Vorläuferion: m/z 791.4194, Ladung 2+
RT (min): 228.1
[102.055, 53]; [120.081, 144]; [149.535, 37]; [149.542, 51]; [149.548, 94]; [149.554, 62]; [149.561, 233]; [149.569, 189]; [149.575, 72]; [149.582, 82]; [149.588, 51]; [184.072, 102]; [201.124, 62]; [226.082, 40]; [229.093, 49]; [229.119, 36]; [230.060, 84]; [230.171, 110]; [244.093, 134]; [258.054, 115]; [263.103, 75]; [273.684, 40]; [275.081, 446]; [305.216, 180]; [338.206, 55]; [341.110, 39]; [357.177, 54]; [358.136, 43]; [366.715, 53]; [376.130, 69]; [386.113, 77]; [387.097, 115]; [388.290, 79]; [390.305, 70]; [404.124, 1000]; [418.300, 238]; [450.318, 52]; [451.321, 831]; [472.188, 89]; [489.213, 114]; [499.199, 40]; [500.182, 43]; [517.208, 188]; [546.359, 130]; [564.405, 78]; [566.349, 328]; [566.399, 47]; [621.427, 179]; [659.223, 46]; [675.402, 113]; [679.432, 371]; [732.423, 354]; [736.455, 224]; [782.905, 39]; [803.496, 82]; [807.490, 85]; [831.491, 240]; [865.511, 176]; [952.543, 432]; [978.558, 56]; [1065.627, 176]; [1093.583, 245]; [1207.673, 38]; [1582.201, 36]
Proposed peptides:
- C[Carbamidomethyl]NEIISWLDK[TMTpro] (confidence 0.99)
Calculated mass: 1580.8193 Da; Cleavages seen: 8 of 9; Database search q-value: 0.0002; Protein's organism: Mus musculus; Order not shown by the fragments: C1-N2
Fragment assignments: y1 +K[TMTpro] = 451.321; y2 +D = 566.349; y3 +L = 679.432; y4 +W = 865.511; y5 +S = 952.543; y6 +I = 1065.627; b2 +C[Carbamidomethyl]N = 275.081; b3 +E = 404.124; b4 +I = 517.208; b2-17 = 258.054; b3-18 = 386.113; b3-17 = 387.097; b4-18 = 499.199; b4-17 = 500.182; a3 = 376.130; a4 = 489.213; precursor-17^2 = 782.905; int(IS) = 201.124; int(NE-18) = 226.082; int(LD) = 229.119; int(NE) = 244.093; int(NEI) = 357.177; Imm-E = 102.055; intact tag = 305.216

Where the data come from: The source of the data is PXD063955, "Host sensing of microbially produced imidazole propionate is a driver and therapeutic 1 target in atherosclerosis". The sample was prepared from Mus musculus. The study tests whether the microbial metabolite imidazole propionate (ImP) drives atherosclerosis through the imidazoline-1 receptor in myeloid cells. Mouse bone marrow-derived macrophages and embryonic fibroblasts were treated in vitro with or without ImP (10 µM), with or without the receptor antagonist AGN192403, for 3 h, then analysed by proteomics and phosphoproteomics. Proteins were proteolysed with trypsin. Acquisition details: instrument Orbitrap Fusion, fragmentation HCD.